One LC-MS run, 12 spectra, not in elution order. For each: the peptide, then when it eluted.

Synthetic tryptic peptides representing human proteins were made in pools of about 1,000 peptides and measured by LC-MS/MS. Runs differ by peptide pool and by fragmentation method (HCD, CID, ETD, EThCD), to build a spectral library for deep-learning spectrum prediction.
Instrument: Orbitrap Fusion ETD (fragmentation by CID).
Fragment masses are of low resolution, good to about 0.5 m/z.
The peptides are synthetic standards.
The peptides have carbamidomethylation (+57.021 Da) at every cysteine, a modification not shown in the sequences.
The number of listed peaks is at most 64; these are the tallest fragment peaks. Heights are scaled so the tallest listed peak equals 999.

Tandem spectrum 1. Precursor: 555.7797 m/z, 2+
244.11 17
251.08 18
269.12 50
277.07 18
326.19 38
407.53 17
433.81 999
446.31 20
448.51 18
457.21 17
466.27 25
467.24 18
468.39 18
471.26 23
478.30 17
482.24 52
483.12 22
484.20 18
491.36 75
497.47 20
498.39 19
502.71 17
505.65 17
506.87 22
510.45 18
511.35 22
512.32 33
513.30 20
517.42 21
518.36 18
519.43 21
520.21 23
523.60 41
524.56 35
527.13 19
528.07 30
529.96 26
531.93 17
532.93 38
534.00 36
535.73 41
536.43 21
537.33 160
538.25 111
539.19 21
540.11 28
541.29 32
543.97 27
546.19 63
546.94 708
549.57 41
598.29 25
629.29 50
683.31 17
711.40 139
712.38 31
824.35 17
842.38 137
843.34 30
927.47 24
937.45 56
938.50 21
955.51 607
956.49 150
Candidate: EDIRDNVIH
Assignment confidence: 99%
Peak annotations:
m/z 269.12: y2
m/z 433.81: y7++
m/z 482.24: y4
m/z 483.12: y4 13C
m/z 491.36: y8++
m/z 546.94: p-H2O++
m/z 629.29: b5
m/z 842.38: b7
m/z 843.34: b7 13C
m/z 927.47: a8
m/z 937.45: b8-H2O
m/z 955.51: b8
m/z 956.49: b8 13C
Eluted at 21.9 min

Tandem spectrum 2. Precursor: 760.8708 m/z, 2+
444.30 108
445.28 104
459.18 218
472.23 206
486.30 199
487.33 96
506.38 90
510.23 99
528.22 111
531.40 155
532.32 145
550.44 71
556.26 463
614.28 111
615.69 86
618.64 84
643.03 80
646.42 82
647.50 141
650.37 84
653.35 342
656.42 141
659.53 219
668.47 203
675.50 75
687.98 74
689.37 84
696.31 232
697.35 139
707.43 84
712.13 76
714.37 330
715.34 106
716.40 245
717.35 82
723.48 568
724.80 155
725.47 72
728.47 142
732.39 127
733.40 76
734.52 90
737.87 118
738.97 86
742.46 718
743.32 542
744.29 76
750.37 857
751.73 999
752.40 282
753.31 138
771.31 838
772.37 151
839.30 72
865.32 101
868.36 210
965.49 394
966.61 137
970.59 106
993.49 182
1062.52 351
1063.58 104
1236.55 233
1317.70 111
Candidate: GGAVGGEKDPPPPGTQG
Assignment confidence: 99%
Peak annotations:
m/z 459.18: y5
m/z 510.23: b7-H2O
m/z 528.22: b7
m/z 556.26: y6
m/z 653.35: y7
m/z 656.42: b8
m/z 659.53: b15++ or y14-H2O++
m/z 668.47: y14++
m/z 723.48: b16++ or y16-H2O++
m/z 732.39: y8-H2O or y16++
m/z 750.37: y8
m/z 751.73: p-H2O++
m/z 771.31: b9
m/z 772.37: b9 13C
m/z 865.32: y9
m/z 868.36: b10
m/z 965.49: b11
m/z 966.61: b11 13C
m/z 993.49: y10
m/z 1062.52: b12
m/z 1063.58: b12 13C
m/z 1236.55: y13
m/z 1317.70: b15
Eluted at 15.3 min

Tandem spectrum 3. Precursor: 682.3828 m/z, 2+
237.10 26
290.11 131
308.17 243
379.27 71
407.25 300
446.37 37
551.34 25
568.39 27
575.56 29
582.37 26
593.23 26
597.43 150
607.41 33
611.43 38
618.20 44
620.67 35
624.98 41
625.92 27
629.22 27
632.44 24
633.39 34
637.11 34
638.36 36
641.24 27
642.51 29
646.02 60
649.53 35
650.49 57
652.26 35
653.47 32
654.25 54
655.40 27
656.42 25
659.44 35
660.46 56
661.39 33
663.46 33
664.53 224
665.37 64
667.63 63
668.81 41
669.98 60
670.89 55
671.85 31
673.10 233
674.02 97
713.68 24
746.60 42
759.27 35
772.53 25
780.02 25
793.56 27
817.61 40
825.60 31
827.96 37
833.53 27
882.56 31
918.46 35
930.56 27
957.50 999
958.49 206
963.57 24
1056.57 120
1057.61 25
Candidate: GIHVPADLDVTVK
Assignment confidence: 99%
Peak annotations:
m/z 290.11: b3-H2O
m/z 308.17: b3
m/z 379.27: a4
m/z 407.25: b4
m/z 446.37: y4
m/z 597.43: y11++
m/z 673.10: p-H2O++
m/z 918.46: b9
m/z 957.50: y9
m/z 958.49: y9 13C
m/z 1056.57: y10
m/z 1057.61: y10 13C
Eluted at 35.6 min

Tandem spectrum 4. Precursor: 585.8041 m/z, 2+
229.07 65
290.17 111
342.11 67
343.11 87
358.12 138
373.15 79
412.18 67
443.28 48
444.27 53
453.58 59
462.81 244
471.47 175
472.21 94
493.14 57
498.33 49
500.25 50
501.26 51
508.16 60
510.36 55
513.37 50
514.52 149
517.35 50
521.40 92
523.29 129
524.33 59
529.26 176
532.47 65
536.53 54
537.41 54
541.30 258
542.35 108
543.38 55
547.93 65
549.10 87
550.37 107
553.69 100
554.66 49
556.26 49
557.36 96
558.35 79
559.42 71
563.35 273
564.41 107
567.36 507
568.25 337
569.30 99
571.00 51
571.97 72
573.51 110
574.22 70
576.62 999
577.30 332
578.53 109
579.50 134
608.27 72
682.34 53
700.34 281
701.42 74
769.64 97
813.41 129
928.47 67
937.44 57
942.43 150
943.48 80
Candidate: LDEIHTEVSK
Assignment confidence: 99%
Peak annotations:
m/z 229.07: b2
m/z 358.12: b3
m/z 443.28: a4
m/z 444.27: y4-H2O
m/z 529.26: y9++
m/z 563.35: y5
m/z 564.41: y5 13C
m/z 576.62: p-H2O++
m/z 608.27: b5
m/z 682.34: y6-H2O
m/z 700.34: y6
m/z 701.42: y6 13C
m/z 813.41: y7
m/z 937.44: b8
m/z 942.43: y8
m/z 943.48: y8 13C
Eluted at 19.5 min

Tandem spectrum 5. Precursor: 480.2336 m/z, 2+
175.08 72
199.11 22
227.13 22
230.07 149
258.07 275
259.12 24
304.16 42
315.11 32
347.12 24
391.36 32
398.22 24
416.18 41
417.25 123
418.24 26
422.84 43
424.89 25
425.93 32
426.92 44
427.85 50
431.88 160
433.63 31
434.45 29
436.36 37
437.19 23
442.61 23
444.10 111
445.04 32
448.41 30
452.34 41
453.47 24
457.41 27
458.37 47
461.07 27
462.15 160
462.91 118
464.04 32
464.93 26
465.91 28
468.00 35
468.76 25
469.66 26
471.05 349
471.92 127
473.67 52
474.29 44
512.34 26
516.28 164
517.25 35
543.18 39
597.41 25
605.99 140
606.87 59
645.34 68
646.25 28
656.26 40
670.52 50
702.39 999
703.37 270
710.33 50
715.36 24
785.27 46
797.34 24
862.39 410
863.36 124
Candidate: PCGEVLER
Assignment confidence: 99%
Peak annotations:
m/z 175.08: y1
m/z 230.07: a2
m/z 258.07: b2
m/z 304.16: y2
m/z 315.11: b3
m/z 416.18: a4
m/z 417.25: y3
m/z 418.24: y3 13C
m/z 431.88: y7++
m/z 444.10: b4
m/z 445.04: b4 13C
m/z 471.05: p-H2O++
m/z 516.28: y4
m/z 517.25: y4 13C
m/z 543.18: b5
m/z 645.34: y5
m/z 646.25: y5 13C
m/z 656.26: b6
m/z 702.39: y6
m/z 703.37: y6 13C
m/z 785.27: b7
m/z 862.39: y7
m/z 863.36: y7 13C
Eluted at 18.7 min

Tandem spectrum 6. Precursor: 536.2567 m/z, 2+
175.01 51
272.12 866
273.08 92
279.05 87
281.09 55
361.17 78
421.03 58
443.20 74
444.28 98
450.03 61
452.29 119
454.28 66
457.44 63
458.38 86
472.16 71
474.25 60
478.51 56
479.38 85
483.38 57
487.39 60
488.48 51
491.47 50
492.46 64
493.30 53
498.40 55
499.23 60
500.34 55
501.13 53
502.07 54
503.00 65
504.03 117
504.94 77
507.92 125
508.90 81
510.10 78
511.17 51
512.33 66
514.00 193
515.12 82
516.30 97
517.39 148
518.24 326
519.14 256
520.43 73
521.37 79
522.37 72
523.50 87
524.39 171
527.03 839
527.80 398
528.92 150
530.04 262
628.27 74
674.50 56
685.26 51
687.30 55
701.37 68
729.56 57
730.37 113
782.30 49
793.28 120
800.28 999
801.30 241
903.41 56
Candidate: IGDGGEVGDPR
Assignment confidence: 99%
Peak annotations:
m/z 175.01: y1
m/z 272.12: y2
m/z 444.28: y4
m/z 527.03: p-H2O++
m/z 628.27: b7
m/z 685.26: b8
m/z 782.30: b9-H2O
m/z 800.28: b9
m/z 801.30: b9 13C
Eluted at 17.2 min

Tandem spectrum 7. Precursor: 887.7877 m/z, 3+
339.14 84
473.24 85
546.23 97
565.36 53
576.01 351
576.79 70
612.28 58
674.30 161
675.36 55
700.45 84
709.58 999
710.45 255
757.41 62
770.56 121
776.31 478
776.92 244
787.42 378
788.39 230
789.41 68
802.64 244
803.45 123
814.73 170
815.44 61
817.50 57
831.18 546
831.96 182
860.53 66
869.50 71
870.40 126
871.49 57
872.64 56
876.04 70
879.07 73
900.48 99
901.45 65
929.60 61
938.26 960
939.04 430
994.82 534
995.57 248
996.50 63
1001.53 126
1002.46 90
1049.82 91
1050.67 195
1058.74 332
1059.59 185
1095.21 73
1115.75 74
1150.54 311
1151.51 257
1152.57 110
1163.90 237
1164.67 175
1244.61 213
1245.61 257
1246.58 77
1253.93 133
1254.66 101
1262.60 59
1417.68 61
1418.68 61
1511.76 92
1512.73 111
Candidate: YGDPIQILTGWPGIPTHNIDAFVH
Assignment confidence: 99%
Peak annotations:
m/z 473.24: y4
m/z 546.23: b5
m/z 576.01: y10++
m/z 674.30: b6
m/z 675.36: b6 13C
m/z 709.58: y13++
m/z 776.31: y21+++
m/z 787.42: b7
m/z 788.39: b7 13C
m/z 802.64: y14++
m/z 814.73: y22+++
m/z 815.44: y7
m/z 831.18: y15++
m/z 900.48: b8
m/z 901.45: b8 13C
m/z 938.26: y17++
m/z 994.82: y18++
m/z 1001.53: b9
m/z 1002.46: b9 13C
m/z 1058.74: y19++
m/z 1095.21: b20++
m/z 1150.54: y10
m/z 1151.51: y10 13C
m/z 1163.90: y21++
m/z 1244.61: b11
m/z 1245.61: y11-H2O
m/z 1253.93: b23++
m/z 1417.68: y13
m/z 1418.68: y13 13C
m/z 1511.76: b14
Eluted at 56.6 min

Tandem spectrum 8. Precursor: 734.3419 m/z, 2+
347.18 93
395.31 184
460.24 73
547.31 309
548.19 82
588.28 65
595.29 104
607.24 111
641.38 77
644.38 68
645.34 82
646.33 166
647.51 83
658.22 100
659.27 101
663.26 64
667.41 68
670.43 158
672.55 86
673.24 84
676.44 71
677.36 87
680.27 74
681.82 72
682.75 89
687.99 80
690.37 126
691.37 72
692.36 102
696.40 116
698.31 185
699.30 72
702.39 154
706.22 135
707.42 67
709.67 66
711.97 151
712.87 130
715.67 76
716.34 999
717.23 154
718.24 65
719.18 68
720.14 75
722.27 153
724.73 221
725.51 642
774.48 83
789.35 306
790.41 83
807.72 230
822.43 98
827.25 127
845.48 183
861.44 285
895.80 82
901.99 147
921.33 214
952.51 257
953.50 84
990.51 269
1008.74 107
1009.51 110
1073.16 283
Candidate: YDAQESQVSLDGR
Assignment confidence: 99%
Peak annotations:
m/z 347.18: y3
m/z 547.31: y5
m/z 548.19: y5 13C
m/z 595.29: y11++
m/z 607.24: b5
m/z 646.33: y6
m/z 647.51: y6 13C
m/z 725.51: p-H2O++
m/z 774.48: y7
m/z 822.43: b7
m/z 861.44: y8
m/z 921.33: b8
m/z 990.51: y9
Eluted at 24.4 min

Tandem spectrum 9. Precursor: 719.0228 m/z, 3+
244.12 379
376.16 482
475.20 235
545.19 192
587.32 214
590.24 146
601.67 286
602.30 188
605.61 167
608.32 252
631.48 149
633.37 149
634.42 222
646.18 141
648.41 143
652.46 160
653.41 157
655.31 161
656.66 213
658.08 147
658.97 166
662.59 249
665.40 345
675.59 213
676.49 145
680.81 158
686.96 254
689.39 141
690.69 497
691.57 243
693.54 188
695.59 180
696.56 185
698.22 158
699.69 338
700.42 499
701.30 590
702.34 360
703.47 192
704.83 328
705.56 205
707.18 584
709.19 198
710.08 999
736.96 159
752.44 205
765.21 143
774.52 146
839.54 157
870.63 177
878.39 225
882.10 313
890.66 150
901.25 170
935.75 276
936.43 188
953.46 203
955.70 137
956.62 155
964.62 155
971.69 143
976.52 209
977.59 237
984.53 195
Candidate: HSFFDDNILLNSSGPLIEH
Assignment confidence: 99%
Peak annotations:
m/z 545.19: b9++
m/z 608.32: y5
m/z 634.42: b5
m/z 658.97: b11++
m/z 665.40: y6
m/z 752.44: y7
m/z 774.52: b14++
m/z 839.54: y8
m/z 953.46: y9
m/z 976.52: b8
Eluted at 49.5 min

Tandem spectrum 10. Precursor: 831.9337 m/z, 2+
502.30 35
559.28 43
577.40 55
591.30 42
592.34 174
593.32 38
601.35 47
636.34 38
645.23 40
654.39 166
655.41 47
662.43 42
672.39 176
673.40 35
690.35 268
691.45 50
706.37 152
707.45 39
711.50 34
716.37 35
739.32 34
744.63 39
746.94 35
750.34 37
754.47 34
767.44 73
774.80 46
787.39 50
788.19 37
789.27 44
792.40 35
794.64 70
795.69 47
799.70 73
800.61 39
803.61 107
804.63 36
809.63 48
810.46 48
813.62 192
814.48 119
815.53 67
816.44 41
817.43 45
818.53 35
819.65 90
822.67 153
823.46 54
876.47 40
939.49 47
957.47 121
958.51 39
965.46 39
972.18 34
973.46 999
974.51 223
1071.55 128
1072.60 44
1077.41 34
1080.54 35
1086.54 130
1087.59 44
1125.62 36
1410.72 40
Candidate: AVASTFIPGLNPQNPH
Assignment confidence: 99%
Peak annotations:
m/z 559.28: b6-H2O
m/z 577.40: b6
m/z 592.34: y5
m/z 593.32: y5 13C
m/z 662.43: a7
m/z 672.39: b7-H2O
m/z 673.40: b7-H2O 13C
m/z 690.35: b7
m/z 691.45: b7 13C
m/z 706.37: y6
m/z 707.45: y6 13C
m/z 746.94: y14++
m/z 787.39: b8
m/z 822.67: p-H2O++
m/z 876.47: y8
m/z 939.49: b10-H2O
m/z 957.47: b10
m/z 958.51: b10 13C
m/z 973.46: y9
m/z 974.51: y9 13C
m/z 1071.55: b11
m/z 1072.60: b11 13C
m/z 1086.54: y10
m/z 1087.59: y10 13C
m/z 1410.72: b14
Eluted at 40.6 min

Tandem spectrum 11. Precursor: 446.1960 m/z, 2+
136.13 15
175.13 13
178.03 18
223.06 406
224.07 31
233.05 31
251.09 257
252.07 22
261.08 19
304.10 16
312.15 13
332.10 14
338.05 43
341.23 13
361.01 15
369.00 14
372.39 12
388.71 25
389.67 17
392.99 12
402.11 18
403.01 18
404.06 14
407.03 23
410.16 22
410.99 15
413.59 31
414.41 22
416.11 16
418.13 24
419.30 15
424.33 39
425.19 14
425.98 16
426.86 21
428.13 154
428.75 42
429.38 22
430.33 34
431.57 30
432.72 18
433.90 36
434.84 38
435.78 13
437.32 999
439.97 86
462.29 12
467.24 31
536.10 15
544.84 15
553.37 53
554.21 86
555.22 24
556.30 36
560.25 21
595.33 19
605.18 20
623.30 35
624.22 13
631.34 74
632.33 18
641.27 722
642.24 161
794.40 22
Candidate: SYSSYER
Assignment confidence: 99%
Peak annotations:
m/z 223.06: a2
m/z 233.05: b2-H2O
m/z 251.09: b2
m/z 338.05: b3
m/z 437.32: p-H2O++
m/z 467.24: y3
m/z 554.21: y4
m/z 555.22: y4 13C
m/z 560.25: a5
m/z 623.30: y5-H2O
m/z 641.27: y5
m/z 642.24: y5 13C
Eluted at 15.3 min

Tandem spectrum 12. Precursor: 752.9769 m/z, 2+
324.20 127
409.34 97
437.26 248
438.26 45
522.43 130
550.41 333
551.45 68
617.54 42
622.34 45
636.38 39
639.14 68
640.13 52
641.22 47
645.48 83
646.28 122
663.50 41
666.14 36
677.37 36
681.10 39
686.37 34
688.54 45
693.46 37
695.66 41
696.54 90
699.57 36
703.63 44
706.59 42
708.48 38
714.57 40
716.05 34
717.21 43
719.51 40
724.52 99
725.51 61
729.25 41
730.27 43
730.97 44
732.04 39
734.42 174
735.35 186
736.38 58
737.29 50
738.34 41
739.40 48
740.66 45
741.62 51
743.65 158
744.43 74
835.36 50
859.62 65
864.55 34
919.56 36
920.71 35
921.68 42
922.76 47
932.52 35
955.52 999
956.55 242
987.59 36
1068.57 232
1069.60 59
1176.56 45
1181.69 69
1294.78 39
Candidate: LPLLLPVLGAGSLNK
Assignment confidence: 99%
Peak annotations:
m/z 324.20: b3
m/z 409.34: a4
m/z 437.26: b4
m/z 438.26: b4 13C
m/z 522.43: a5
m/z 550.41: b5
m/z 551.45: b5 13C
m/z 646.28: y7
m/z 696.54: y14++
m/z 743.65: p-H2O++
m/z 859.62: b8
m/z 955.52: y10
m/z 956.55: y10 13C
m/z 987.59: b10
m/z 1068.57: y11
m/z 1069.60: y11 13C
m/z 1181.69: y12
m/z 1294.78: y13
Eluted at 56.6 min